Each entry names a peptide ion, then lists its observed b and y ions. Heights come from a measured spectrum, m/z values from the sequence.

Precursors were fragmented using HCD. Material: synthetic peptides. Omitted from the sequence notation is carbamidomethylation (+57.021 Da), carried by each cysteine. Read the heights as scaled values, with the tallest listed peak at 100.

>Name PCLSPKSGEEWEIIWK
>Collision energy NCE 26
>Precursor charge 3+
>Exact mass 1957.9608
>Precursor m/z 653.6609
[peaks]
(147.113, 20) y_1
(258.091, 66) b_2
(333.192, 51) y_2
(342.181, 4) b_6++
(371.175, 19) b_3
(385.697, 3) b_7++
(446.276, 17) y_3
(458.207, 35) b_4
(478.729, 7) b_9++
(543.250, 16) b_10++
(559.360, 17) y_4
(636.290, 12) b_11++
(683.354, 9) b_6
(688.403, 18) y_5
(700.811, 47) b_12++
(702.862, 4) y_11++
(751.388, 55) y_12++
(757.353, 52) b_13++
(794.904, 67) y_13++
(813.895, 16) b_14++
(851.446, 100) y_14++
(874.482, 27) y_6
(906.935, 9) b_15++
(931.461, 97) y_15++
(1003.525, 17) y_7
(1085.493, 4) b_10
(1189.589, 11) y_9
(1276.621, 18) y_10
(1400.615, 4) b_12
//

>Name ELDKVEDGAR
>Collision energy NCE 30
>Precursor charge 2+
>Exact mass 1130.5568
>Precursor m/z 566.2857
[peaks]
(175.119, 13) y_1
(243.134, 8) b_2
(246.156, 1) y_2
(303.178, 60) y_3
(358.161, 4) b_3
(387.709, 37) y_7++
(418.204, 24) y_4
(445.222, 43) y_8++
(486.256, 5) b_4
(501.764, 24) y_9++
(547.247, 90) y_5
(585.324, 13) b_5
(646.315, 100) y_6
(714.367, 4) b_6
(774.410, 27) y_7
(829.394, 10) b_7
(889.437, 51) y_8
//

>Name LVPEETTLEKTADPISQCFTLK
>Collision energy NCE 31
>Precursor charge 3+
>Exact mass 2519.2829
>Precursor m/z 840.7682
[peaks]
(147.113, 32) y_1
(213.160, 27) b_2
(260.197, 8) y_2
(361.245, 8) y_3
(508.313, 5) y_4
(547.289, 36) y_9++
(621.335, 10) b_11++
(668.344, 15) y_5
(754.893, 10) y_13++
(770.393, 71) b_7
(796.402, 10) y_6
(819.414, 8) y_14++
(875.956, 10) y_15++
(883.434, 68) y_7
(926.480, 14) y_16++
(926.981, 10) b_17++
(977.004, 17) y_17++
(996.518, 12) y_8
(1041.525, 36) y_18++
(1093.571, 100) y_9
(1106.046, 25) y_19++
(1131.054, 7) b_20++
(1154.573, 78) y_20++
(1208.598, 22) y_10
(1279.635, 12) y_11
(1380.683, 19) y_12
(1427.726, 5) b_13
(1508.778, 5) y_13
(1637.820, 7) y_14
//

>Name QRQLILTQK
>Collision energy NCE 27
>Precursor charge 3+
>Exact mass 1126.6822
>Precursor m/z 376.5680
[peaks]
(147.113, 13) y_1
(207.116, 12) b_3++
(245.155, 5) y_4++
(263.658, 11) b_4++
(275.171, 17) y_2
(285.167, 8) b_2
(320.200, 2) b_5++
(376.219, 56) y_3
(376.742, 2) b_6++
(413.226, 53) b_3
(489.303, 88) y_4
(500.319, 4) y_8++
(526.310, 100) b_4
(602.387, 15) y_5
(639.394, 19) b_5
(752.478, 1) b_6
//